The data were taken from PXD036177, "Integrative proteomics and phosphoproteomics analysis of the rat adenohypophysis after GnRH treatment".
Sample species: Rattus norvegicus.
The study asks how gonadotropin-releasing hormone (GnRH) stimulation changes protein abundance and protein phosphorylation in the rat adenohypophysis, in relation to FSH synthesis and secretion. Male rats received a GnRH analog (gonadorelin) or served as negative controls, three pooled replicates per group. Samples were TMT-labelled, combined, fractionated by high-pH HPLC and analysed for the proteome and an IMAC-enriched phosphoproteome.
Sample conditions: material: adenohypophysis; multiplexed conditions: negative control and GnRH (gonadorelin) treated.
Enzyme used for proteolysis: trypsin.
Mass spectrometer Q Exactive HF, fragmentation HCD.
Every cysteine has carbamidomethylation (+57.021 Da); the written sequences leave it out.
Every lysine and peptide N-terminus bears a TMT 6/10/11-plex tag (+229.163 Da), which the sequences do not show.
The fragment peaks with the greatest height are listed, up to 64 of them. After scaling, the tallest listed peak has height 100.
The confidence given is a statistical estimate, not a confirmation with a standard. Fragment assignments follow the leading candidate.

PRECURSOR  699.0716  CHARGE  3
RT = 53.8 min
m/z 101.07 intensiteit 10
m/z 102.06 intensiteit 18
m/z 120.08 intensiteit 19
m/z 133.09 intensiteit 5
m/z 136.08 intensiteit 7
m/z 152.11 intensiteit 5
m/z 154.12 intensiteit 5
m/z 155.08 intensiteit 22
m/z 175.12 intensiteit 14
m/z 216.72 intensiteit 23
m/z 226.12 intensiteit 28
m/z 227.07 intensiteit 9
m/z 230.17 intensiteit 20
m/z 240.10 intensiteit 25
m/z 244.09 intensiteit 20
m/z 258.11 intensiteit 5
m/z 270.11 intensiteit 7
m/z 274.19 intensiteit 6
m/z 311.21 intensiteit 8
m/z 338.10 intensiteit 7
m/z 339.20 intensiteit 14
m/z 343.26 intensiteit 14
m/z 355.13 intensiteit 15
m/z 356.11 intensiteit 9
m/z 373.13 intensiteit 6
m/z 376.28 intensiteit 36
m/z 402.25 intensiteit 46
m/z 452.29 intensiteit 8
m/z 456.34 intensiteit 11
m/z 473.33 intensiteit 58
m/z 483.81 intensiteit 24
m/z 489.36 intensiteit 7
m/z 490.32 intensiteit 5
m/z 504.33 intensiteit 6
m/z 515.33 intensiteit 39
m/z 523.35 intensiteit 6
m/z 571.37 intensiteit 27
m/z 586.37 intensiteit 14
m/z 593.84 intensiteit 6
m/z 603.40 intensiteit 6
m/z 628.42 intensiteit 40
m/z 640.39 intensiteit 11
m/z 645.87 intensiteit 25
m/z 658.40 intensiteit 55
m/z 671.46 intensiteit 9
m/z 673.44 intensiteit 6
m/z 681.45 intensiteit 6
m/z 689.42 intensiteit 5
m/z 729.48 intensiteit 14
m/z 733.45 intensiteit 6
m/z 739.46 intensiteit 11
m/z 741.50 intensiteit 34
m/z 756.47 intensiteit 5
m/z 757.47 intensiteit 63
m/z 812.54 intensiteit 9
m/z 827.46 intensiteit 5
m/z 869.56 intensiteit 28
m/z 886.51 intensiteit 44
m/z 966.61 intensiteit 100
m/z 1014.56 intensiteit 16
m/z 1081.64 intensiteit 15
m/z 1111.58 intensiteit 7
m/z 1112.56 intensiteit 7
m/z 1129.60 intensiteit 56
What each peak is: 175.12 (y1); 274.19 (y2); 402.25 (y4); 515.33 (y5); 628.42 (y6); 741.50 (y7); 812.54 (y8); 869.56 (y9); 966.61 (y10); 483.81 (y10^2); 1081.64 (y11); 343.26 (b1); 456.34 (b2); 571.37 (b3); 658.40 (b4); 757.47 (b5); 886.51 (b6); 1129.60 (b8); 640.39 (b4-18); 739.46 (b5-18); 1111.58 (b8-18); 1112.56 (b8-17); 729.48 (a5); 155.08 (int(PG)); 226.12 (int(PGA)); 240.10 (int(EQ-18)); 244.09 (int(QD)); 258.11 (int(EQ)); 270.11 (int(DPG)); 339.20 (int(PGAL)); 355.13 (int(EQD-18)); 373.13 (int(EQD)); 452.29 (int(PGALL)); 101.07 (immonium Q); 102.06 (immonium E); 230.17 (whole tag)
Peptide matches:
1) LLDSVEQDPGALLLGAVR [99%]
Modifications: only the fixed ones | Elemental formula: C90[13C]4H160N23[15N]O29 | Error: +2.0 ppm | Share of listed intensity explained: 73% | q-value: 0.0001 | Precursor neutral mass: 2094.193 Da | Order taken from the database: G15-A16